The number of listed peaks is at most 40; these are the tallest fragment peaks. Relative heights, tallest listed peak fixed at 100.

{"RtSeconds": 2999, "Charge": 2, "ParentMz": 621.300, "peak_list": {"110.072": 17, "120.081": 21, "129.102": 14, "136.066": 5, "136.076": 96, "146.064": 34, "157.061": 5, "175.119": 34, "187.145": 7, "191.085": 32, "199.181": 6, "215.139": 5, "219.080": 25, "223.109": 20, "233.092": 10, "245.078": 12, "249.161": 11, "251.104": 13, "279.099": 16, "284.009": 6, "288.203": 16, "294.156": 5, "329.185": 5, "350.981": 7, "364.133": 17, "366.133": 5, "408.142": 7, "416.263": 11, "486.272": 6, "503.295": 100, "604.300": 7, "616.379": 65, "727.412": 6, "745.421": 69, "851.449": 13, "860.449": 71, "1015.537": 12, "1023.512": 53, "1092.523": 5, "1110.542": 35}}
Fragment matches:
ion	m/z
y1 +R	175.12
y2 +L	288.20
y3 +Q	416.26
y4 +S	503.30
y5 +I	616.38
y6 +E	745.42
y7 +D	860.45
y8 +Y	1023.51
y9 +S	1110.54
b2 +MS	219.08
y4-NH3	486.27
y6-H2O	727.41
b3-H2O	364.13
a2	191.09
SY-CO internal	223.11
SY-H2O internal	233.09
DE internal	245.08
SY internal	251.10
YD internal	279.10
ISQ internal	329.19
SYD internal	366.13
YDE internal	408.14
immonium Y	136.08
Putative IDs: {"MSYDEISQLR": "90%"}
Modified residues: none
Molecular formula: C52H84N14O19S
Monoisotopic mass: 1240.5758 Da
Backbone bonds with an ion: 9 of 9
Protein match: F-box only protein 28 (FBXO28, Q9NVF7)
Protein positions: 79-88
Precursor neutral mass: 1240.585 Da
Residues the ladder does not order: none

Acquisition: The sample is from Homo sapiens. Method used for fragmentation: HCD.